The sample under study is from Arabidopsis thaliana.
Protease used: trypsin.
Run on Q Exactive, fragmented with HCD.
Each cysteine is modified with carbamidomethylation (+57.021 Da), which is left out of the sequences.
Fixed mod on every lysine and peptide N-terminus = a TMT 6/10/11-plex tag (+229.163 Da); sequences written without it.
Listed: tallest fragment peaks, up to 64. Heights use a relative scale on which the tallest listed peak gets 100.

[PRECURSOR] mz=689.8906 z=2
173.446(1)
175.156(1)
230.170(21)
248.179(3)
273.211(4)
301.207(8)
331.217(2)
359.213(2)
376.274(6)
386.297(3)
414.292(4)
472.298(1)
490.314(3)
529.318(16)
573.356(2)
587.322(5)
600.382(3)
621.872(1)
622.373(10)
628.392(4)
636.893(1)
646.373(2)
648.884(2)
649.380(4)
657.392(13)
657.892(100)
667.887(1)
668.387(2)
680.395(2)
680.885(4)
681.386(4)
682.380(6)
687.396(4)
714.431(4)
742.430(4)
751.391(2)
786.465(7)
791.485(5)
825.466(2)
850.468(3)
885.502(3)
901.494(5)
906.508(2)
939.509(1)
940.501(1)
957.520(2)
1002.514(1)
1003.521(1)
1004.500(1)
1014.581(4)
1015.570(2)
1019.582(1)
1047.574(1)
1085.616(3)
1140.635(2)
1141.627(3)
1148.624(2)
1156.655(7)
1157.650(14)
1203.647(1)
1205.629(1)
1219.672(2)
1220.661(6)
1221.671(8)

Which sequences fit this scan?
* AIDVNM[+15.9949]NK (99%)

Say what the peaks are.
230.170 is intact tag | 273.211 is a(1) | 301.207 is b(1) | 376.274 is y(1) | 386.297 is a(2) | 414.292 is b(2) | 490.314 is y(2) | 529.318 is b(3) | 573.356 is y(3)-CH4SO | 628.392 is b(4) | 657.892 is precursor-CH4SO++ | 680.885 is precursor-H2O++ | 681.386 is precursor-NH3++ | 687.396 is y(4)-CH4SO | 714.431 is a(5) | 742.430 is b(5) | 751.391 is y(4) | 786.465 is y(5)-CH4SO | 825.466 is b(6)-CH4SO | 850.468 is y(5) | 901.494 is y(6)-CH4SO | 939.509 is b(7)-CH4SO | 1003.521 is b(7) | 1014.581 is y(7)-CH4SO

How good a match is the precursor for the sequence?
The m/z calculates to 689.8919, so the error is -1.8 ppm.

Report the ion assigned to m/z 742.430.
m/z 742.430: b(5), the first 5 residues (AIDVN), charge 1+.